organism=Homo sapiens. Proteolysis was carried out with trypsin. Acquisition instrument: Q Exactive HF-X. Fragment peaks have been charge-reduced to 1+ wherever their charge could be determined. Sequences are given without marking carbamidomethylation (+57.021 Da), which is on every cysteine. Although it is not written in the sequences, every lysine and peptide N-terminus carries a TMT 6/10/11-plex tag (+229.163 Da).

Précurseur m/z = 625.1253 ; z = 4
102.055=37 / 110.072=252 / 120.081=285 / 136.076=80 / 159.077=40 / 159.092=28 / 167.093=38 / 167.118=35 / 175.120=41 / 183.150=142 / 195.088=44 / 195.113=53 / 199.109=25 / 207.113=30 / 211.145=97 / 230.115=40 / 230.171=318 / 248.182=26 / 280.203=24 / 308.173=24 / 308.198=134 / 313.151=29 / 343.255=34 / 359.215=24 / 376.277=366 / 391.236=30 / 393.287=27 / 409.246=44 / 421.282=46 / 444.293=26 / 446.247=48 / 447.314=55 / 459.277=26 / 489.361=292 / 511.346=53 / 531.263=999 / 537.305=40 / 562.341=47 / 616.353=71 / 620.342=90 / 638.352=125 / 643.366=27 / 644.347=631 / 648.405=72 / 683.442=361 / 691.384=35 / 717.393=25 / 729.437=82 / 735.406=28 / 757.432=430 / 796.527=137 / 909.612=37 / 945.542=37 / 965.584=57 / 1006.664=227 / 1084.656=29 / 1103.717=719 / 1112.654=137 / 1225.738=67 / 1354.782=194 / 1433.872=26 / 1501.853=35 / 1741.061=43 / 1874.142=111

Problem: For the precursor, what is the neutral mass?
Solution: 2496.472 Da, the result of (m/z minus 1.00728) times 4.

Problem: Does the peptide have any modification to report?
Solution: Modifications to report: none.

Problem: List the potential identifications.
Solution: EGDIIPPLTGATPPLIGHLK
Certainty: 99%
Runners-up: -

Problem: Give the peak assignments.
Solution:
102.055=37 immonium E / 110.072=252 immonium H / 120.081=285 n/a / 136.076=80 n/a / 159.077=40 int. TG / 159.092=28 n/a / 167.093=38 int. GH-CO / 167.118=35 int. PP-CO / 175.120=41 n/a / 183.150=142 int. IP-CO / 195.088=44 int. GH / 195.113=53 int. PP / 199.109=25 int. TP / 207.113=30 n/a / 211.145=97 int. IP / 230.115=40 int. TGA / 230.171=318 cleaved tag / 248.182=26 n/a / 280.203=24 n/a / 308.173=24 int. IGH / 308.198=134 int. IPP / 313.151=29 n/a / 343.255=34 n/a / 359.215=24 b1 / 376.277=366 y1 / 391.236=30 n/a / 393.287=27 n/a / 409.246=44 int. PPLT / 421.282=46 int. IIPP / 444.293=26 n/a / 446.247=48 n/a / 447.314=55 n/a / 459.277=26 n/a / 489.361=292 y2 / 511.346=53 n/a / 531.263=999 b3 / 537.305=40 int. PPLTGA / 562.341=47 n/a / 616.353=71 a4 / 620.342=90 n/a / 638.352=125 n/a / 643.366=27 n/a / 644.347=631 b4 / 648.405=72 n/a / 683.442=361 y4 / 691.384=35 n/a / 717.393=25 n/a / 729.437=82 a5 / 735.406=28 n/a / 757.432=430 b5 / 796.527=137 y5 / 909.612=37 y6 / 945.542=37 n/a / 965.584=57 n/a / 1006.664=227 y7 / 1084.656=29 n/a / 1103.717=719 y8 / 1112.654=137 n/a / 1225.738=67 n/a / 1354.782=194 n/a / 1433.872=26 y12 / 1501.853=35 n/a / 1741.061=43 y15 / 1874.142=111 n/a

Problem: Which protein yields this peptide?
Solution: TP53-binding protein 1 (TP53BP1, Q12888), residues 911 to 930.

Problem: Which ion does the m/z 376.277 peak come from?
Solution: What appears at m/z 376.277 is y1, namely the last residue (K), charge 1+.